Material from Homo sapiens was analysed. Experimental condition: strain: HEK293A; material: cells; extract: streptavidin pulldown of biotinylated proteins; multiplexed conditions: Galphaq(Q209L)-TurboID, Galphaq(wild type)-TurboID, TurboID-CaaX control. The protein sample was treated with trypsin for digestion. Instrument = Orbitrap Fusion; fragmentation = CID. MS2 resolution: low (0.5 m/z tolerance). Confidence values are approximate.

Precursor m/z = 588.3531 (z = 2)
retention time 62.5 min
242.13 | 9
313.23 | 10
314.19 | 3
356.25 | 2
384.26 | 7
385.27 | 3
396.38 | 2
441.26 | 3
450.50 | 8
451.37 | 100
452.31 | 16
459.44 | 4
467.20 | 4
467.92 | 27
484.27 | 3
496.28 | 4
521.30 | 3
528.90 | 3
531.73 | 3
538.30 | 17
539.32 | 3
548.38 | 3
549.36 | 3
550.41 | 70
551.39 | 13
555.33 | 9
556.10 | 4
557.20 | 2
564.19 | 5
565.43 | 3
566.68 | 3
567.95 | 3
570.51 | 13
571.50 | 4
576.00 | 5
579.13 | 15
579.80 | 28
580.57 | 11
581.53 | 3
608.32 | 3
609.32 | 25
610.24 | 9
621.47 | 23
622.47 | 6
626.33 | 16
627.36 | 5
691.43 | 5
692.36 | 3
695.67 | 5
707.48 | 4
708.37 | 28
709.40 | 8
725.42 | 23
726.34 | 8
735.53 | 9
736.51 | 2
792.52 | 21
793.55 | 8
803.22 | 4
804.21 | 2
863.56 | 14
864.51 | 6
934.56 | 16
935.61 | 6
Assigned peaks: 451.37 is y1, 550.41 is y2, 621.47 is y3, 735.53 is y4, 792.52 is y5, 863.56 is y6, 934.56 is y7, 467.92 is y7^2, 242.13 is b2, 313.23 is b3, 384.26 is b4, 441.26 is b5, 555.33 is b6, 626.33 is b7, 725.42 is b8, 538.30 is b6-NH3, 608.32 is b7-H2O, 609.32 is b7-NH3, 707.48 is b8-H2O, 708.37 is b8-NH3, 356.25 is a4, 452.31 is y1+i, 539.32 is b6-NH3+i, 551.39 is y2+i, 610.24 is b7-NH3+i, 622.47 is y3+i, 627.36 is b7+i, 709.40 is b8-NH3+i, 726.34 is b8+i, 736.51 is y4+i, 793.55 is y5+i, 864.51 is y6+i, 935.61 is y7+i
Proposed sequence: LQAAGNAVK[TMTpro] [almost certain, 99%]
Modifications: a TMTpro tag on K9; Formula: C45[13C]7H91N13[15N]2O15; Calculated monoisotopic mass: 1174.6995 Da; Intensity explained: 76%; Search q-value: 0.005